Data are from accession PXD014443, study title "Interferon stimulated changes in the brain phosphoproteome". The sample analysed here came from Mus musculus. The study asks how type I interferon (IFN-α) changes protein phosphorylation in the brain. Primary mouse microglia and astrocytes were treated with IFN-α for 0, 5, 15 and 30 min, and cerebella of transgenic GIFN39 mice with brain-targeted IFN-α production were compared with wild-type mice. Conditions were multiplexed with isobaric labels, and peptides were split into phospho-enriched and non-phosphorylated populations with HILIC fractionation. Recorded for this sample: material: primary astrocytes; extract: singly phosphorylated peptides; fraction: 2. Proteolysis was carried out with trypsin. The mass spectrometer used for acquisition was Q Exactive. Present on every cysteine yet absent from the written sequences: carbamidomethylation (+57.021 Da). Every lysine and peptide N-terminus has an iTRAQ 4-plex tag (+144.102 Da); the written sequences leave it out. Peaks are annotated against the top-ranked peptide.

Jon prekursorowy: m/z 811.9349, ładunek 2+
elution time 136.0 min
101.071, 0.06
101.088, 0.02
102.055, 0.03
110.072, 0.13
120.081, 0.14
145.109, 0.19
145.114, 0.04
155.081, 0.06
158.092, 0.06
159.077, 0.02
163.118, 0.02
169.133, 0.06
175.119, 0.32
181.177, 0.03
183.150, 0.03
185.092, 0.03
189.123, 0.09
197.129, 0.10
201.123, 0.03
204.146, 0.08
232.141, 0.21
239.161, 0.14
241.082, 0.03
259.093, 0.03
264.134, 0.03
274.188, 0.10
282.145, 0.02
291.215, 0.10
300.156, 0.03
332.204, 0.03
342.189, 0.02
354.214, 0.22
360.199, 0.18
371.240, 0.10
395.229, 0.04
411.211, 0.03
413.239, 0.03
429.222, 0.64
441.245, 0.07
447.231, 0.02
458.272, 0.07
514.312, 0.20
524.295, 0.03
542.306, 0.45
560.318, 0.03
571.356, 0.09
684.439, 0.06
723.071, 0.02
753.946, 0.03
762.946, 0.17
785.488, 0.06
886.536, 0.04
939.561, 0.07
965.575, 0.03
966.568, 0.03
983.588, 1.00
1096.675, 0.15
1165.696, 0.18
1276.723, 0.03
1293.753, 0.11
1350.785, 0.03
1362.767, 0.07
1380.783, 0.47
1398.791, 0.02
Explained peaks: {"y(9)": 983.59, "b(3)-H3PO4": 429.22, "b(4)-H3PO4": 542.31, "y(1)": 175.12, "y(3)-NH3": 354.21, "b(1)": 232.14, "whole tag": 145.11, "y(11)-H3PO4": 1165.70, "b(2)": 360.20, "p-H3PO4++": 762.95, "y(10)": 1096.68, "y(12)-H3PO4": 1293.75, "y(2)": 274.19, "internal PV": 197.13, "y(3)": 371.24, "y(5)": 571.36, "a(1)": 204.15, "y(4)-NH3": 441.25, "y(4)": 458.27, "internal PV-CO": 169.13, "y(7)": 785.49, "imm. Q": 101.07, "y(1)-NH3": 158.09, "y(6)": 684.44, "y(8)": 886.54, "internal PTT": 300.16, "internal LS": 201.12, "internal SP": 185.09, "b(12)-H3PO4": 1350.79, "y(9)-NH3": 966.57, "y(9)-H2O": 965.58, "a(2)": 332.20, "internal LPTT": 413.24, "internal PTT-H2O": 282.15, "b(2)-H2O": 342.19}
ID: SQS(ph)LPTTLLSPVR, high
Formula: C65[13C]3H120N18[15N]O24P | Calculated monoisotopic mass: 1621.8562 Da | Share of listed intensity explained: 71% | Cleavages seen: 12 of 12 | Species: Mus musculus | Precursor neutral mass: 1621.855 Da